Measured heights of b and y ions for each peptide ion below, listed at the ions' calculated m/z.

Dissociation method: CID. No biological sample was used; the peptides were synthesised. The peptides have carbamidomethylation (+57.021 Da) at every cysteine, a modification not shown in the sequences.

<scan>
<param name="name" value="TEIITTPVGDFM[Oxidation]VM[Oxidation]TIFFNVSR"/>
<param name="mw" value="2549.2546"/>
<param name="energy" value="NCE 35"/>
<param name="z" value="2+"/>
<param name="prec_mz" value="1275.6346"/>
<MZ>361.219 457.266 475.262 558.313 622.331 659.361 688.839 756.414 762.373 769.399 855.482 882.483 912.504 946.458 983.531 996.982 1027.531 1047.505 1104.047 1130.566 1160.589 1174.599 1225.111 1229.635 1321.634 1376.670 1420.703 1523.739 1567.738 1638.766 1668.786 1695.787 1781.870 1794.855 1891.908 1928.938 1992.956</MZ>
<abundance>1.8 4.3 7.4 3.0 15.2 16.8 0.2 1.1 1.2 65.2 2.6 8.2 2.9 55.7 11.6 31.9 3.4 26.2 21.2 15.0 12.9 1.4 5.3 10.0 3.8 8.1 3.4 9.6 3.8 7.1 1.5 26.3 9.5 2.2 100.0 5.5 12.9</abundance>
<annotation>"y3" "b4" "y4" "b5" "y5" "b6" "y11(2+)" "b7" "y12(2+)" "y6" "b8" "y7" "b9" "y16(2+)" "y8" "y17(2+)" "b10" "y18(2+)" "y19(2+)" "y9" "y20(2+)" "b11" "y21(2+)" "y10" "b12" "y11" "b13" "y12" "b14" "y13" "b15" "y14" "b16" "y15" "y16" "b17" "y17"</annotation>
</scan>

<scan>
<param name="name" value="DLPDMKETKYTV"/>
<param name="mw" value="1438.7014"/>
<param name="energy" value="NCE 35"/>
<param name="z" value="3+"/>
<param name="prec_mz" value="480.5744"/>
<MZ>219.134 229.118 306.174 326.171 350.670 370.695 382.197 415.192 441.198 465.715 500.263 510.292 557.776 572.238 606.302 611.295 611.340 661.818 662.844 700.333 740.383 829.376 868.477 930.424 999.518</MZ>
<abundance>0.9 15.4 0.3 0.6 0.6 0.5 0.7 0.4 4.0 2.7 6.2 0.4 3.1 0.5 100.0 1.0 1.0 6.6 1.4 0.4 0.5 0.1 0.1 0.1 0.1</abundance>
<annotation>"y2" "b2" "y5(2+)" "b3" "b6(2+)" "y6(2+)" "y3" "b7(2+)" "b4" "b8(2+)" "y8(2+)" "y4" "y9(2+)" "b5" "y10(2+)" "b10(2+)" "y5" "b11(2+)" "y11(2+)" "b6" "y6" "b7" "y7" "b8" "y8"</annotation>
</scan>

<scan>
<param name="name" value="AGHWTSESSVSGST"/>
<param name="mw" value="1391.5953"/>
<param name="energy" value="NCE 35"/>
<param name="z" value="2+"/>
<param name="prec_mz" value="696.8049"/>
<MZ>207.098 264.119 266.125 351.151 385.167 428.683 450.219 452.204 472.199 521.733 537.251 553.252 565.249 593.760 624.284 632.776 637.276 640.284 661.286 753.326 769.326 840.358 856.358 941.406 943.390 1042.459 1127.485 1129.491 1186.512 1273.544</MZ>
<abundance>2.3 2.3 3.1 28.7 1.3 0.2 10.7 6.9 2.9 9.1 12.9 20.0 16.9 12.5 20.2 1.1 100.0 4.7 5.3 5.4 26.6 16.3 19.9 6.2 18.2 90.3 3.7 39.7 23.4 3.0</abundance>
<annotation>"y2" "y3" "b3" "y4" "b7(2+)" "b8(2+)" "y5" "b4" "b9(2+)" "b10(2+)" "y6" "b5" "b11(2+)" "b12(2+)" "y7" "y12(2+)" "b13(2+)" "b6" "y13(2+)" "y8" "b7" "y9" "b8" "y10" "b9" "b10" "y11" "b11" "b12" "b13"</annotation>
</scan>